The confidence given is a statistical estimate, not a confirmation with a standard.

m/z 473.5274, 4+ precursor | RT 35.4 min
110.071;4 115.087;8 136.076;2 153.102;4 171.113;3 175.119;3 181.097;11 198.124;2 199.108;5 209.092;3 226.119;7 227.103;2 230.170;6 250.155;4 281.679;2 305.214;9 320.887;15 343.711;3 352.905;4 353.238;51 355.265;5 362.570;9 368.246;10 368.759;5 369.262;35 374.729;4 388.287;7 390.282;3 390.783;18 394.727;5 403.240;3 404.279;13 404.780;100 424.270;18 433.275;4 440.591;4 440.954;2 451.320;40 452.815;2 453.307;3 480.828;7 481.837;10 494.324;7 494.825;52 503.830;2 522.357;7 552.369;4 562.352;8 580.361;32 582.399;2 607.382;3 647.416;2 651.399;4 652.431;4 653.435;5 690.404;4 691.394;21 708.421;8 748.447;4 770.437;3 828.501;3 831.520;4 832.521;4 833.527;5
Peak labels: b2++ = 404.780; b4-H3PO4++ = 494.825; y1+ = 451.320; b1++ = 369.262; y2+ = 580.361; y3-NH3+ = 691.394; whole tag = 305.214; y2-H2O+ = 562.352; y3+ = 708.421; int PQ = 226.119; y4-NH3++ = 394.727; y3-H2O+ = 690.404; b6-H3PO4++ = 607.382; y4++ = 403.240; b3++ = 453.307; int PQ-CO = 198.124; y2-H2O++ = 281.679
Best hit: (+304.21)-K(+304.21)APT(+79.97)PQEK(+304.21)
Chance of being right: 0.99
Chemical formula: C63[13C]21H143N14[15N]6O25P; Calculated mass: 1890.0798 Da; Cleavages seen: 7 of 7; Neutral mass: 1890.080 Da

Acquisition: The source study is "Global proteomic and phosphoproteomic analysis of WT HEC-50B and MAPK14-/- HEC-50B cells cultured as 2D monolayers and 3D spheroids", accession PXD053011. The sample was prepared from Homo sapiens. Sample details: strain: HEC-50B; material: cells; time: 12 days culture; extract: phosphopeptides (Fe-NTA enrichment); mixed conditions: wild type and MAPK14 knockout, 2D monolayer and 3D spheroid; fraction: 1. Digestion protease: trypsin. Fragmentation was carried out by HCD, with Orbitrap Exploris 480 as the instrument.